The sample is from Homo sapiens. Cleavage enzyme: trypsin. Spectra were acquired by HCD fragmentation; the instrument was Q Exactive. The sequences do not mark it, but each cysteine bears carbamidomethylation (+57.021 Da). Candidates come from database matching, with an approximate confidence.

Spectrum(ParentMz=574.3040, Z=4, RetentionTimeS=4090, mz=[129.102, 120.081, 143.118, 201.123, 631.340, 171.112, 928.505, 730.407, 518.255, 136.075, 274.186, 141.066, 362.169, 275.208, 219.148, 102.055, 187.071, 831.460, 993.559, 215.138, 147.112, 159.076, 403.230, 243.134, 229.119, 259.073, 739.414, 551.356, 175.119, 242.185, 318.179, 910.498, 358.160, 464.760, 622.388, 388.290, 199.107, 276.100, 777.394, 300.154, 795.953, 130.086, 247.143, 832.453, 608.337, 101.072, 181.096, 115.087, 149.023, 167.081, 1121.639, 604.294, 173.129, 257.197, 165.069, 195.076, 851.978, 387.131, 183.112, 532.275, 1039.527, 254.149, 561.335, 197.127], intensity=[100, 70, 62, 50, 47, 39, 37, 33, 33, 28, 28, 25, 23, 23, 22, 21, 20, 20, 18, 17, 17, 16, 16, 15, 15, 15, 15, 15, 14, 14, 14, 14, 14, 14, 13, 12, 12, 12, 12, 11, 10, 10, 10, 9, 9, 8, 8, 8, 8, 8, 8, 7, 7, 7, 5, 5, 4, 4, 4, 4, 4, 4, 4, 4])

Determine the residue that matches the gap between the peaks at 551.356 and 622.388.
The peaks are 71.032 apart, matching alanine (A) with residue mass 71.037.

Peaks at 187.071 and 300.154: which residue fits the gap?
The interval measures 113.083 and matches leucine or isoleucine (L/I), residue mass 113.084.

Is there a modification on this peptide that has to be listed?
Yes. Modification list: oxidation on M5.

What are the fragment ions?
101.072: immonium Q
102.055: immonium E
129.102: y1-H2O
130.086: y1-NH3
136.075: immonium Y
147.112: y1
159.076: a2
187.071: b2
257.197: y2-H2O
275.208: y2
300.154: b3
358.160: int. DLE
388.290: y3
551.356: y4
561.335: y9(2+)
622.388: y5
730.407: y12-H2O(2+)
739.414: y12(2+)
795.953: y13(2+)
993.559: y8
1121.639: y9

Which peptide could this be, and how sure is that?
ADLEM[Oxidation]QIENLKEELAYLKK (99%)

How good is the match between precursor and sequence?
The theoretical m/z is 574.3042, which gives an error of -0.3 ppm.